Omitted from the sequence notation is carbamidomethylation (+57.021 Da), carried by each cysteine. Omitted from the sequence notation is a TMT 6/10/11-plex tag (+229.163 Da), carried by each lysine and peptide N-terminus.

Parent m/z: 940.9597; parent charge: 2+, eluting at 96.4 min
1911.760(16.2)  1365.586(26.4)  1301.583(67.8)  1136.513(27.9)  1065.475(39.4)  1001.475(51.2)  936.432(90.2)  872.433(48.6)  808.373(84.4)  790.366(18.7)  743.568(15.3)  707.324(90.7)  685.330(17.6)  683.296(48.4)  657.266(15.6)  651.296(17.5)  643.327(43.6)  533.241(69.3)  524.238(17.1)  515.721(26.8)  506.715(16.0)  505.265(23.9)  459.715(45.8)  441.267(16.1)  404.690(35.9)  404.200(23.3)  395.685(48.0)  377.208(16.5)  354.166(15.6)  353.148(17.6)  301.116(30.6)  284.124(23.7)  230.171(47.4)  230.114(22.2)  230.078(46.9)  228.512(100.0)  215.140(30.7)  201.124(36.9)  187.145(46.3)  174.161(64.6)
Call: M[+15.9949]QSDTQEANDIVTLA
Confidence in the match: confident, 99%
Precursor mass error: +0.7 ppm; Bonds covered: 8 of 14; Measured neutral mass: 1879.905 Da; Termini: one end was not made by the enzyme
Marked peaks:
b1 377.208
b2 505.265
b4 707.324
b5 808.373
b6 936.432
b7 1065.475
b8 1136.513
b10 1365.586
b2-CH4SO 441.267
b4-CH4SO 643.327
b5-H2O 790.366
b6-CH4SO 872.433
b7-CH4SO 1001.475
b10-CH4SO 1301.583
internal AND 301.116
whole tag 230.171

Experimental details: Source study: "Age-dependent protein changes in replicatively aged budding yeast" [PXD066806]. Source organism: Saccharomyces cerevisiae. The study asks which nuclear proteins change in abundance in the earliest stages of replicative aging in budding yeast. Nuclei from young daughter cells (about 0-2 generations) and moderately aged mother cells (about 6-7 generations) from mini-chemostat aging devices were compared by TMT proteomics, with 5 biological replicates per group multiplexed together. Conditions of this sample: strain: BY4743 (diploid); material: isolated nuclei. The digest was prepared with trypsin. Instrument | Q Exactive.